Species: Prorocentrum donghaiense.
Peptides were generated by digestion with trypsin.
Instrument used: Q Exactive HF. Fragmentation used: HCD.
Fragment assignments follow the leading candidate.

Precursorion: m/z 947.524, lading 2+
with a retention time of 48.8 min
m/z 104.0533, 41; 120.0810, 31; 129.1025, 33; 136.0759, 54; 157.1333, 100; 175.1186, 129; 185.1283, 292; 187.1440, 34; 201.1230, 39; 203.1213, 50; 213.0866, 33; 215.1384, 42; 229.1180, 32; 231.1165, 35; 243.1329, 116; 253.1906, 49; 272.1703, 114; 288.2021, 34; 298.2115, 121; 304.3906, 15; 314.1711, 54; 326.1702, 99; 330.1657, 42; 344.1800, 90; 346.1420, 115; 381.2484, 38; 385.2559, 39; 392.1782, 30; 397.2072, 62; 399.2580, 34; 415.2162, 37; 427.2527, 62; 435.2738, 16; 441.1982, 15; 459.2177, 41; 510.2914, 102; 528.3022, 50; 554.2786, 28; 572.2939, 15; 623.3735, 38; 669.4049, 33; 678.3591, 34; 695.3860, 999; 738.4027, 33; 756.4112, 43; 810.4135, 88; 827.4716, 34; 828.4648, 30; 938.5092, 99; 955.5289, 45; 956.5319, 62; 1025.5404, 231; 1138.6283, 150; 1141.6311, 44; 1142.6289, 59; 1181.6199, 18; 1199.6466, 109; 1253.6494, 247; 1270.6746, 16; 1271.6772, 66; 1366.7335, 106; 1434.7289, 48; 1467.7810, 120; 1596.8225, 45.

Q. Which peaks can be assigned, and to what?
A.
mz,ion
120.0810,imm F
136.0759,imm Y
157.1333,a2
175.1186,y1
185.1283,b2
187.1440,int(TI-CO)
201.1230,int(LS)
213.0866,int(DP)
215.1384,int(TI)
229.1180,int(ID)
243.1329,int(LE)
288.2021,y2
298.2115,b3
314.1711,int(ALE)
326.1702,int(LET-H2O)
330.1657,int(TID)
344.1800,int(LET)
399.2580,a4
415.2162,int(ALET)
427.2527,b4
435.2738,y3
510.2914,b5-H2O
528.3022,b5
623.3735,b6-H2O
678.3591,y5-NH3
695.3860,y5
738.4027,b7-H2O
756.4112,b7
810.4135,y6
938.5092,y7
956.5319,b9
1025.5404,y8
1138.6283,y9
1199.6466,b11
1253.6494,y10
1366.7335,y11
1467.7810,y12
1596.8225,y13

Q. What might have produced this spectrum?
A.
* LALETIDLSKDPYFLR | 0.99
Probably mixed in: MVDLYESVQSAGNILPR, 2+, precursor 946.48. Ions: b2 231.1165, y2 272.1703, b3 346.1420, y3 385.2559, y6 669.4049, y8 827.4716, y9 955.5289, y11 1141.6311, y12 1270.6746